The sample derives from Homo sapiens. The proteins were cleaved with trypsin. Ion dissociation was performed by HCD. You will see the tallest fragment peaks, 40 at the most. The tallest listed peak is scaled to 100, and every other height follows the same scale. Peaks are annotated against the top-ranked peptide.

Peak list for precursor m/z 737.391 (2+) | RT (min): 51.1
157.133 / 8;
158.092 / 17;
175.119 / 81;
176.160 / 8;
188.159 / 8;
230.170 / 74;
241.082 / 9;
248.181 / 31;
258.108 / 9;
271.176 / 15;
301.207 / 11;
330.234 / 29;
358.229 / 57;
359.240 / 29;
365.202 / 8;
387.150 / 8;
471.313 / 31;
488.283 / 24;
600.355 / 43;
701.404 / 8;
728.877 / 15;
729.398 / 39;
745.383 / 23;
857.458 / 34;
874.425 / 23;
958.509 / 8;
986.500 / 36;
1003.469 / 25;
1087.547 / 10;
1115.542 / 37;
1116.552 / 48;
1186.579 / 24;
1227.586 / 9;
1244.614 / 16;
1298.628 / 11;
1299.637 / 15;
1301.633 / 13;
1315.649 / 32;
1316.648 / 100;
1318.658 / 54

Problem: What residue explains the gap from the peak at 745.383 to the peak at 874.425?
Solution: The match is glutamate (E): gap 129.042, residue mass 129.043.

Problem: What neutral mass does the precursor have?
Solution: That works out to 1472.767 Da: (m/z − 1.00728) × 2.

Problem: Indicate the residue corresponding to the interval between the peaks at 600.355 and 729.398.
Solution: Difference 129.043, in line with glutamate (E) (residue mass 129.043).

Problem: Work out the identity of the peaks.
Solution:
mz,ion
175.119,y1+ +R
359.240,y3+ +AL
488.283,y4+ +E
745.383,y6+ +QE
874.425,y7+ +E
1003.469,y8+ +E
1116.552,y9+ +L
358.229,b1+ +(tmt)-Q
471.313,b2+ +L
600.355,b3+ +E
729.398,b4+ +E
857.458,b5+ +Q
986.500,b6+ +E
1115.542,b7+ +E
1186.579,b8+ +A
158.092,y1-NH3+
271.176,y2-NH3+
330.234,a1+
701.404,a4+
958.509,a6+
1087.547,a7+
728.877,prec-NH3++
258.108,int(EQ)
387.150,int(EEQ)
230.170,cleaved tag

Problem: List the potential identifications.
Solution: (tmt)-QLEEQEEALR, 99%

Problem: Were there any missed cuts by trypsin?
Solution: None present.

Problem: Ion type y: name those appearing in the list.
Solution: y1, y3, y4, y6, y7, y8 and y9.